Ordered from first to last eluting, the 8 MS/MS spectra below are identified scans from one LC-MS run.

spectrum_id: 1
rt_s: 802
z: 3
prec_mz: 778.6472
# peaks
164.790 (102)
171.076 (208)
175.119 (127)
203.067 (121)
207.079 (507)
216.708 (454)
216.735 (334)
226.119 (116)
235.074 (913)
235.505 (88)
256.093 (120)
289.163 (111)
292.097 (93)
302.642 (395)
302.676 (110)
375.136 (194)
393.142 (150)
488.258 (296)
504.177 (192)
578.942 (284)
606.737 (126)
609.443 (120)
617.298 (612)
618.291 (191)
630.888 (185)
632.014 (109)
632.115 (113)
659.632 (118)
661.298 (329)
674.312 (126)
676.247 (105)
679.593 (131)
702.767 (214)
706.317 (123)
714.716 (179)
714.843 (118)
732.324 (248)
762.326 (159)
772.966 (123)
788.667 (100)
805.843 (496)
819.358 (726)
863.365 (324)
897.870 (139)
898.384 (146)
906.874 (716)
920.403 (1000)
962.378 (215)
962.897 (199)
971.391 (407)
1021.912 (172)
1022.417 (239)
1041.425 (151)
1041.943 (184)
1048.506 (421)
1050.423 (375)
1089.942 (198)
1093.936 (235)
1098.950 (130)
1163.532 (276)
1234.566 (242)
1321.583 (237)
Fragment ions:
  171.076 b2-CH4SO+
  175.119 y1+
  203.067 internal SD
  207.079 a2+
  235.074 b2+
  289.163 y2+
  292.097 b3+
  375.136 b4-H2O+
  393.142 b4+
  488.258 y4+
  504.177 b5-H2O+
  617.298 y5+
  661.298 y12++
  732.324 y6+
  762.326 y14++
  772.966 parent-NH3+++
  805.843 y15++
  819.358 y7+
  863.365 y16++
  897.870 y17-H2O++
  906.874 y17++
  920.403 y8+
  962.378 y18-H2O++
  962.897 y18-NH3++
  971.391 y18++
  1021.912 y19++
  1022.417 y19++ 13C
  1041.425 y20-H2O++
  1048.506 y9+
  1050.423 y20++
  1093.936 y21++
  1163.532 y10+
  1234.566 y11+
  1321.583 y12+
Proposed peptide: M(ox)SGTESDSSDSADKTSDEAQNR
Confidence: high
Not ruled out: none
Modifications: oxidation on M1 | Molecular formula: C86H140N28O46S | Error: +0.0 ppm | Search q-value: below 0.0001 | Order not fixed by the main ion series: S9-D10, A19-Q20

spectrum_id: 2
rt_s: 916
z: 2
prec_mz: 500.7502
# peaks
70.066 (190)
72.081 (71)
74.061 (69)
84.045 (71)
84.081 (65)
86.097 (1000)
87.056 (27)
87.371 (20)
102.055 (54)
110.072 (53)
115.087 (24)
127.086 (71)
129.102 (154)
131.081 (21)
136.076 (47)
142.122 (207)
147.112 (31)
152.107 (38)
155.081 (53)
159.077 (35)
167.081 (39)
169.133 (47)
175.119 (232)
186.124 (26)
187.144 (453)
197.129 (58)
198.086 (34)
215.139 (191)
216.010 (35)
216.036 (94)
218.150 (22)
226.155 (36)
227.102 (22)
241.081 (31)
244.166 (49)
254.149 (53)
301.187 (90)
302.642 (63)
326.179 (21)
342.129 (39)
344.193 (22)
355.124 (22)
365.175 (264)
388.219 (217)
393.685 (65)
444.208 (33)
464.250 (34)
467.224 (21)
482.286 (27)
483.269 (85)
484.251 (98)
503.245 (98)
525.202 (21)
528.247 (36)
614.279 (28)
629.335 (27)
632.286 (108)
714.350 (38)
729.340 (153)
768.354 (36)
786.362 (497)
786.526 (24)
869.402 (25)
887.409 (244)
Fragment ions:
  70.066 immonium P
  74.061 immonium T
  84.045 immonium E-H2O
  84.081 immonium K-NH3
  86.097 immonium L/I
  102.055 immonium E
  127.086 internal GP-CO
  129.102 y1-H2O+
  131.081 internal TG-CO
  147.112 y1+
  155.081 internal GP
  159.077 internal TG
  187.144 a2+
  197.129 b2-H2O+
  215.139 b2+
  226.155 y2-H2O+
  227.102 internal PE
  244.166 y2+
  254.149 b3-H2O+
  301.187 y3+
  342.129 internal PED
  365.175 y7++
  388.219 y4+
  393.685 y8++
  444.208 y9++
  503.245 y5+
  614.279 y6-H2O+
  632.286 y6+
  729.340 y7+
  768.354 y8-H2O+
  786.362 y8+
  869.402 y9-H2O+
  887.409 y9+
Proposed peptide: ITGPEDSGPK
Confidence: high
Not ruled out: none
Modifications: none | Molecular formula: C42H69N11O17 | Error: -1.4 ppm | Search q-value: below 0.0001 | Order not fixed by the main ion series: none

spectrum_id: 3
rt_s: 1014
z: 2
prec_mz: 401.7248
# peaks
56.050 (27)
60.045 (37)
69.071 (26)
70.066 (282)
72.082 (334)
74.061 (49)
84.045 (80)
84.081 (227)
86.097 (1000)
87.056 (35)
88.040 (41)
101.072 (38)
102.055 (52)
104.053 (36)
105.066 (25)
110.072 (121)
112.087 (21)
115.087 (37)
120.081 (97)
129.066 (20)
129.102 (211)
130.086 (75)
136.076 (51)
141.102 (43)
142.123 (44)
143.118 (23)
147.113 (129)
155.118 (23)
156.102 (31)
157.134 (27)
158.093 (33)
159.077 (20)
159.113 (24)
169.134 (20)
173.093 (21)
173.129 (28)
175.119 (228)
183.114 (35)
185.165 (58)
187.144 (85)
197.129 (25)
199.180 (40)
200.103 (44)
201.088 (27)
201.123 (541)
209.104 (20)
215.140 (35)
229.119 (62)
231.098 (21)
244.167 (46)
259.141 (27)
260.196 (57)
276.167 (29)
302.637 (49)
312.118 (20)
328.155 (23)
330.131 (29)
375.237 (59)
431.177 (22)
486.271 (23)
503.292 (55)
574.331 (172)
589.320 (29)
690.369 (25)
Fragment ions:
  72.082 immonium V
  74.061 immonium T
  84.045 immonium Q-NH3
  86.097 immonium L/I
  88.040 a1+
  101.072 immonium Q
  112.087 immonium R-NH3
  158.093 y1-NH3+
  175.119 y1+
  200.103 internal AQ
  201.123 a2+
  229.119 b2+
  259.141 y2-NH3+
  276.167 y2+
  375.237 y3+
  486.271 y4-NH3+
  503.292 y4+
  574.331 y5+
Proposed peptide: DIAQVTR
Confidence: high
Not ruled out: none
Modifications: none | Molecular formula: C33H59N11O12 | Error: +0.7 ppm | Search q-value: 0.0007 | Order not fixed by the main ion series: D1-I2

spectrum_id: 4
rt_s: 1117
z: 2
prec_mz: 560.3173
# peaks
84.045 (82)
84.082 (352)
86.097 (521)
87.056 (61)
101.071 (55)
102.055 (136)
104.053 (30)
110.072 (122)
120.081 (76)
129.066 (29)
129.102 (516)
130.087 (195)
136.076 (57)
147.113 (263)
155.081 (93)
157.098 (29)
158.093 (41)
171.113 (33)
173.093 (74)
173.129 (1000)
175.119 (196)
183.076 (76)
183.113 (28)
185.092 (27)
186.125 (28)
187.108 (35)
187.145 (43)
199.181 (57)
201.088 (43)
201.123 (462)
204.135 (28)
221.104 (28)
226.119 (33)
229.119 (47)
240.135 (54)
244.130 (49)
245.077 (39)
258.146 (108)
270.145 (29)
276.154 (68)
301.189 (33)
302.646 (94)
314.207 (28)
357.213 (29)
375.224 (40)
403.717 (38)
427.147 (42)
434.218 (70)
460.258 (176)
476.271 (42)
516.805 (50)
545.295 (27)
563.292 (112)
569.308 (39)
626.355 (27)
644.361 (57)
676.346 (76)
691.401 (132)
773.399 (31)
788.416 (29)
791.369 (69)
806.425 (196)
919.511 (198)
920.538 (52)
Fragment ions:
  84.045 immonium E-H2O
  84.082 immonium K-NH3
  86.097 immonium L/I
  102.055 immonium E
  129.102 y1-H2O+
  130.087 y1-NH3+
  147.113 y1+
  173.129 a2+
  183.113 b2-H2O+
  201.123 b2+
  229.119 internal LD
  244.130 internal DK
  258.146 y2-H2O+
  276.154 y2+
  314.207 b3+
  357.213 y3-H2O+
  375.224 y3+
  403.717 y7++
  460.258 y8++
  476.271 y4+
  516.805 y9++
  545.295 y5-H2O+
  626.355 b6-H2O+
  644.361 b6+
  691.401 y6+
  788.416 y7-H2O+
  806.425 y7+
  919.511 y8+
Proposed peptide: SLLDKSTVEK
Confidence: high
Not ruled out: none
Modifications: none | Molecular formula: C48H86N12O18 | Error: +1.6 ppm | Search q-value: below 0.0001 | Order not fixed by the main ion series: K5-S6

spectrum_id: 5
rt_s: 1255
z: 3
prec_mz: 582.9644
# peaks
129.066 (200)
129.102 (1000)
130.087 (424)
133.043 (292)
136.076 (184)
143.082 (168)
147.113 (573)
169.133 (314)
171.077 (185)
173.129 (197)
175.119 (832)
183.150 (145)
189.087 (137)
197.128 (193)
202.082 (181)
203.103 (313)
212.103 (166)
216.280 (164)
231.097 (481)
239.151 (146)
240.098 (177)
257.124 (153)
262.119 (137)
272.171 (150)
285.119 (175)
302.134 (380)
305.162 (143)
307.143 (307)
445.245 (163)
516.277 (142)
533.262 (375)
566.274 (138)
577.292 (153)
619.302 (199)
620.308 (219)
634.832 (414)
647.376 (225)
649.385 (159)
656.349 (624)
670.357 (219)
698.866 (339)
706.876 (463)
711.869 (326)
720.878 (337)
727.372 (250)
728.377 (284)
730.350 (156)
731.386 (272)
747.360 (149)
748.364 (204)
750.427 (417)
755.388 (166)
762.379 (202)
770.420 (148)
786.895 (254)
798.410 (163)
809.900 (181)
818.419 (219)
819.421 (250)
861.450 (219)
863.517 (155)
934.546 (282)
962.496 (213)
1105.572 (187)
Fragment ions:
  129.102 y1-H2O+
  130.087 y1-NH3+
  133.043 immonium C(cam)
  147.113 y1+
  239.151 b2-NH3+
  307.143 y2+
  577.292 parent-NH3+++
  634.832 b10++
  670.357 b11++
  711.869 b12-H2O++
  720.878 b12++
Proposed peptide: VREEIERELNATC(cam)K
Confidence: fairly high
Not ruled out: none
Modifications: carbamidomethylation on C13 | Molecular formula: C71H123N23O26S | Error: -1.0 ppm | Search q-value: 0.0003 | Order not fixed by the main ion series: V1-N10

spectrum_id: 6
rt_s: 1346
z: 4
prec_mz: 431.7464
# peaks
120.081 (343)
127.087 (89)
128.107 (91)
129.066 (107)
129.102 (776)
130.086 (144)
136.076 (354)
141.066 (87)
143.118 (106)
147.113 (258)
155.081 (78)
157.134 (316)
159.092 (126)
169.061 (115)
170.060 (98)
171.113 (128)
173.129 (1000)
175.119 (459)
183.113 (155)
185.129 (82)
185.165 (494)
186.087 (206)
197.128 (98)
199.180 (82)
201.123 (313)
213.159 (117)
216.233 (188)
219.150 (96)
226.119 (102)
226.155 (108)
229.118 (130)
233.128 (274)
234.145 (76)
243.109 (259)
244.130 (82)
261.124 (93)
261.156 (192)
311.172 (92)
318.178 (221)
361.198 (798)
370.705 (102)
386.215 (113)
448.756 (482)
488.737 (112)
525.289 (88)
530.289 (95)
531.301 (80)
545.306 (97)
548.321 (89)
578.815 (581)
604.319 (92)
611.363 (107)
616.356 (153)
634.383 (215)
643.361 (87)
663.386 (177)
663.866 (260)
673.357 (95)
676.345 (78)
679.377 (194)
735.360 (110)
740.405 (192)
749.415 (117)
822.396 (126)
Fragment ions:
  136.076 immonium Y
  175.119 y1+
  185.165 a2+
  213.159 b2+
  243.109 internal GQG
  386.215 y9+++
  448.756 y7++
  525.289 y4-NH3+
  530.289 y8++
  578.815 y9++
  663.866 y11++
Proposed peptide: VIGQGLPYPKEPNRR
Confidence: fairly high
Not ruled out: none
Modifications: none | Molecular formula: C77H126N24O21 | Error: +2.1 ppm | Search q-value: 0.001 | Order not fixed by the main ion series: V1-I2, G3-Q4, G5-L6, P9-R14

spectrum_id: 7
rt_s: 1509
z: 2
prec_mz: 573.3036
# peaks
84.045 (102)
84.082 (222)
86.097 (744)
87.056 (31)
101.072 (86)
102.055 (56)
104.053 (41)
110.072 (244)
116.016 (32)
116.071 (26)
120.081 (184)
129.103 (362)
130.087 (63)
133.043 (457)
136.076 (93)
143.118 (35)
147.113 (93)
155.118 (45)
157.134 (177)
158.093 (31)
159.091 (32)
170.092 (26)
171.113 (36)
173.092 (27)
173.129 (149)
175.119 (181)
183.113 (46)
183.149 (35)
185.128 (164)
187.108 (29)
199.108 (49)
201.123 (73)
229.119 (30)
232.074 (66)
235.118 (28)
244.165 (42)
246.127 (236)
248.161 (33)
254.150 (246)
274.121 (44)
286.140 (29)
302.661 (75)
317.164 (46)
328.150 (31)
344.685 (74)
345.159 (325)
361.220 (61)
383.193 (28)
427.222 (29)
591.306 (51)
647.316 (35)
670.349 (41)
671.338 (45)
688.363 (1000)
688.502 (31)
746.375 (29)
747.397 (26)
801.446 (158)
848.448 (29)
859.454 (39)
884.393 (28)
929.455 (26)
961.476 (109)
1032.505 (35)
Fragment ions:
  84.045 immonium E-H2O
  86.097 immonium L/I
  102.055 immonium E
  133.043 immonium C(cam)
  157.134 a2+
  158.093 y1-NH3+
  171.113 internal PT-CO
  175.119 y1+
  185.128 b2+
  187.108 internal VS
  199.108 internal PT
  201.123 internal EV-CO
  229.119 internal EV
  232.074 internal AC(cam)
  246.127 internal C(cam)L-CO
  274.121 internal C(cam)L
  317.164 a3+
  328.150 internal PTE
  344.685 y6++
  345.159 b3+
  361.220 y3+
  427.222 internal PTEV
  591.306 y5+
  670.349 y6-H2O+
  671.338 y6-NH3+
  688.363 y6+
  801.446 y7+
  961.476 y8+
  1032.505 y9+
Proposed peptide: LAC(cam)LPTEVSR
Confidence: high
Not ruled out: none
Modifications: carbamidomethylation on C3 | Molecular formula: C48H84N14O16S | Error: +1.4 ppm | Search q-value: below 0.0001 | Order not fixed by the main ion series: T6-E7, V8-S9

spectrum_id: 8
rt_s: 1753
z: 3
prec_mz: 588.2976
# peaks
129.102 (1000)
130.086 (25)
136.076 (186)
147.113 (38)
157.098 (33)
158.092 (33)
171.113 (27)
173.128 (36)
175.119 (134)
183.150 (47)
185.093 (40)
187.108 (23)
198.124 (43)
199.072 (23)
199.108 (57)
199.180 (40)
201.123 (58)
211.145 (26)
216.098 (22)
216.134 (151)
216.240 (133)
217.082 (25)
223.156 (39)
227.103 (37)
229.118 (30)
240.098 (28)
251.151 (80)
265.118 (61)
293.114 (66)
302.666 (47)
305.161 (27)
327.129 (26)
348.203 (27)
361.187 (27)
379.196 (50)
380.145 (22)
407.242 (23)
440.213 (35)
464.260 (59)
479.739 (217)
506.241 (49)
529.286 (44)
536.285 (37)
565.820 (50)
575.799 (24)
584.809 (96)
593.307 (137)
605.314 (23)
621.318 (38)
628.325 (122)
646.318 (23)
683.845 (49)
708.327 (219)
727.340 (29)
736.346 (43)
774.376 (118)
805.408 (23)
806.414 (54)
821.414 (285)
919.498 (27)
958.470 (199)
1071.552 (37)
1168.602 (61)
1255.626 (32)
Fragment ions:
  136.076 immonium Y
  157.098 internal SP-CO
  158.092 y1-NH3+
  175.119 y1+
  183.150 internal PL-CO
  185.093 internal SP
  198.124 b2-H2O+
  199.072 internal ES-H2O
  199.108 b2-NH3+
  201.123 internal LD-CO
  211.145 internal PL
  216.134 b2+
  217.082 internal ES
  223.156 internal LH-CO
  229.118 internal LD
  251.151 internal LH
  265.118 internal YE-CO
  293.114 internal YE
  305.161 y2-NH3+
  348.203 internal PLH
  361.187 b3-H2O+
  379.196 b3+
  380.145 internal YES
  464.260 y4+
  479.739 y8++
  536.285 y9++
  575.799 y10-H2O++
  584.809 y10++
  593.307 y5+
  628.325 y11++
  683.845 y12-H2O++
  708.327 y6+
  774.376 y13++
  805.408 b7+
  821.414 y7+
  958.470 y8+
  1071.552 y9+
  1168.602 y10+
  1255.626 y11+
Proposed peptide: SKYESPLHLDEAAFR
Confidence: high
Not ruled out: none
Modifications: none | Molecular formula: C79H119N21O25 | Error: +1.3 ppm | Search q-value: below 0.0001 | Order not fixed by the main ion series: S1-K2, A12-F14

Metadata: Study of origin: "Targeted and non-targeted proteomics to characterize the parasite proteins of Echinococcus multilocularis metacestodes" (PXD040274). The material is from Echinococcus multilocularis. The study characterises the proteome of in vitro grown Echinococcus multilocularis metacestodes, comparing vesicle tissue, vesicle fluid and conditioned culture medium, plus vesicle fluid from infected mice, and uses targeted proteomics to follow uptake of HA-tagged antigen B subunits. Conditions of this sample: material: metacestode vesicle tissue; method: nanoLC C18, Q Exactive, data-dependent label-free. enzyme=trypsin. Fragmentation type: HCD.